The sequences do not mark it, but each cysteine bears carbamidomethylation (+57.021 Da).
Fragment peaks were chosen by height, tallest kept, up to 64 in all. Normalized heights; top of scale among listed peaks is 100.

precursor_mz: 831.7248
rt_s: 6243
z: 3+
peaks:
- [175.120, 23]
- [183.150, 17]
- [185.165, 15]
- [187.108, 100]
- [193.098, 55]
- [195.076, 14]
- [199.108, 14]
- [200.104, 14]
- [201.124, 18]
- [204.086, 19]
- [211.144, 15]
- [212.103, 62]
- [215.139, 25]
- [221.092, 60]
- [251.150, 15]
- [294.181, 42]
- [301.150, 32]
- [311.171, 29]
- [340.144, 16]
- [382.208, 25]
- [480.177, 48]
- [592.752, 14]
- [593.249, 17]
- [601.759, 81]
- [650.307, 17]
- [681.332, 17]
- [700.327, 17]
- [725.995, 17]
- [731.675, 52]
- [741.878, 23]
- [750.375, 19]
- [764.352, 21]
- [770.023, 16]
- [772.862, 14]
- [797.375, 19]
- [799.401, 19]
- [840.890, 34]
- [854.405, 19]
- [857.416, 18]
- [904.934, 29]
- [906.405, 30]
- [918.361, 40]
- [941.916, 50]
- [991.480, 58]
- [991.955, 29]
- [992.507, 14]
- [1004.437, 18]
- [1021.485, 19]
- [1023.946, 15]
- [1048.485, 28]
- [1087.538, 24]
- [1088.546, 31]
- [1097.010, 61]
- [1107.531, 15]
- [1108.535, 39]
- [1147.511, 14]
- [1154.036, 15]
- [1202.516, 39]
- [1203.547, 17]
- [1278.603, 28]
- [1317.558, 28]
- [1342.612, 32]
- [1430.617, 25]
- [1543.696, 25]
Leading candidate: unknown

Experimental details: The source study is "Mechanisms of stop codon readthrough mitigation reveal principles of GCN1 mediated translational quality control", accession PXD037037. The study's record names Caenorhabditis elegans and Homo sapiens. The peptides result from digestion with trypsin. Run on Q Exactive HF, fragmented with HCD.